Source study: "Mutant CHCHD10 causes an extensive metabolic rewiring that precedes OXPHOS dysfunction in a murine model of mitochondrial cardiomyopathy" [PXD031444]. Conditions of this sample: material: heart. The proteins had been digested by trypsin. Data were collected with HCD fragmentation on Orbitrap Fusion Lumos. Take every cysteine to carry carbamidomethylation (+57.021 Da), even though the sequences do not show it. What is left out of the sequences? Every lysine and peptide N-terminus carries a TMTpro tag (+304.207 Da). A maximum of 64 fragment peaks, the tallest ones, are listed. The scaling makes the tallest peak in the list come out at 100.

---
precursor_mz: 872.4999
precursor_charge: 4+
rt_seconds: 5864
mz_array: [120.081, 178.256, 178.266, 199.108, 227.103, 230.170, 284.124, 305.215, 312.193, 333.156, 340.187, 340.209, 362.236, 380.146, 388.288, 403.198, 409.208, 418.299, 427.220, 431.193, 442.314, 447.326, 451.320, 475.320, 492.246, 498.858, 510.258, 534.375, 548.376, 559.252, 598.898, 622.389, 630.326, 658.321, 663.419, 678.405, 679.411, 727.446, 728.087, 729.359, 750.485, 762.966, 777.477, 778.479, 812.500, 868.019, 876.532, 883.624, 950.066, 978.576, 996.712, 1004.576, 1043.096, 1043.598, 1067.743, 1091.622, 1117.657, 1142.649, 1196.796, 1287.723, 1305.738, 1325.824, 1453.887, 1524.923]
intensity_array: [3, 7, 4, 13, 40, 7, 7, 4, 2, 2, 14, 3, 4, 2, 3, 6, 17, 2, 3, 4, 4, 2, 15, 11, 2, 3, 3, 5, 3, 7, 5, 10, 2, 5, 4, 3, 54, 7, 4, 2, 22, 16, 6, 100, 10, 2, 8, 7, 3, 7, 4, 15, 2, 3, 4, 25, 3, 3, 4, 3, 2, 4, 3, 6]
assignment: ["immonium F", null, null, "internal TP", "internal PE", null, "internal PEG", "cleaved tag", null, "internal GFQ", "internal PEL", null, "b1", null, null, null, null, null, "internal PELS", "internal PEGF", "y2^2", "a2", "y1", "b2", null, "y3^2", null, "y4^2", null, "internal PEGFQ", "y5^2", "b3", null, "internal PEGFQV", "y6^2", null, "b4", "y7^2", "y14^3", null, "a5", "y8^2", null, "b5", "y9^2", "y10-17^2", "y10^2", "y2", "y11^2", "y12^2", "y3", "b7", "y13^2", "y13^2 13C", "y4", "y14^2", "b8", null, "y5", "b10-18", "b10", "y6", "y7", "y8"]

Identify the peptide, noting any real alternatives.
1. GLFGVPELSTPEGFQVAQEEALKK | 99%

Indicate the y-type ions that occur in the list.
y1, y2, y3, y4, y5, y6, y7, y8, y9, y10, y11, y12, y13 and y14.